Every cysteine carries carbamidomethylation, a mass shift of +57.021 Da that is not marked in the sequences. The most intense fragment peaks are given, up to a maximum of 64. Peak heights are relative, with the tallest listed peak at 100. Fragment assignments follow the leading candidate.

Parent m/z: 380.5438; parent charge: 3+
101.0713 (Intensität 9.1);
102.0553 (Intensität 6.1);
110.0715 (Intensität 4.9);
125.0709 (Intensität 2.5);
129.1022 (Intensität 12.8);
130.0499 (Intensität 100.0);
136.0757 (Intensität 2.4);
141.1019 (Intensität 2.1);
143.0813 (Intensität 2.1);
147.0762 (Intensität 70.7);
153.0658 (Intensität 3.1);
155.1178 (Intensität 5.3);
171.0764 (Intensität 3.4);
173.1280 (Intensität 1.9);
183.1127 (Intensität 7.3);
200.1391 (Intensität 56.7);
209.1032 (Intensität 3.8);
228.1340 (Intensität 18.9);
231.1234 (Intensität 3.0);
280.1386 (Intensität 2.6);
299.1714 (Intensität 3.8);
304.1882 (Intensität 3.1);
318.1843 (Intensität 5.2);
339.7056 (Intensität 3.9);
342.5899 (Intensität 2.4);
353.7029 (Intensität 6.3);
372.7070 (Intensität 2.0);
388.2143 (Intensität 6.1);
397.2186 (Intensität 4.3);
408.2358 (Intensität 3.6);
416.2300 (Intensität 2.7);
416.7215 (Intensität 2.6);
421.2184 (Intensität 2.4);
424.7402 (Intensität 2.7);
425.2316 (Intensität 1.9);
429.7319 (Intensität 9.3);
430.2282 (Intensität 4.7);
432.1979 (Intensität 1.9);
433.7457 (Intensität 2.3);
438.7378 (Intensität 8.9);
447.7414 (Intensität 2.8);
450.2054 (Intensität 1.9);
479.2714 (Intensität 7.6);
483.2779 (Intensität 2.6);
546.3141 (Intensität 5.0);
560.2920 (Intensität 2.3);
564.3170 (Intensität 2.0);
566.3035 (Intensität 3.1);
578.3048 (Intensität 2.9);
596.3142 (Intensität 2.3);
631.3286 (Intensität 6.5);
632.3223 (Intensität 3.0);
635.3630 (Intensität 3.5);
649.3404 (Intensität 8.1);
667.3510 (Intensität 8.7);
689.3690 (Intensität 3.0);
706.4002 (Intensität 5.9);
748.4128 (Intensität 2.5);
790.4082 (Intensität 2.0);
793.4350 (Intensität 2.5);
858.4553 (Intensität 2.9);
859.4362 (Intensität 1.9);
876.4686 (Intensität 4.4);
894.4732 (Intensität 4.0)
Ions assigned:
y1-17 130.0499
y1 147.0762
a2 200.1391
b2 228.1340
Imm-Q 101.0713
b9-18^2 438.7378
b7^2 353.7029
b8-18^2 388.2143
b7 706.4002
b6^2 318.1843
b5-18 546.3141
Imm-H 110.0715
b9-18 876.4686
b8^2 397.2186
b9 894.4732
b3 299.1714
int. HA 209.1032
int. AKHA 408.2358
b6 635.3630
b7-17 689.3690
b9^2 447.7414
int. HAA 280.1386
b8 793.4350
int. AA 143.0813
b5 564.3170
Peptide matches:
1. NLAKHAASTVQ [very strong, 99%]
PTMs: none | Chemical formula: C48H82N16O16 | Calculated mass: 1138.6095 Da | Error: +0.1 ppm | Intensity explained: 69% | Bonds covered: 8 of 10 | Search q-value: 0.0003 | Taxon: Homo sapiens | Measured neutral mass: 1138.610 Da | Peptide ends: one end was not made by the enzyme

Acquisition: Sample species: Homo sapiens. Experimental condition: material: prefrontal cortex, sarkosyl-insoluble filament extract; clinical group: FTLD-TDP type C; extract: sarkosyl-insoluble, chymotrypsin digest; fraction: 3. Proteins were proteolysed with chymotrypsin. Measured on Q Exactive Plus (HCD).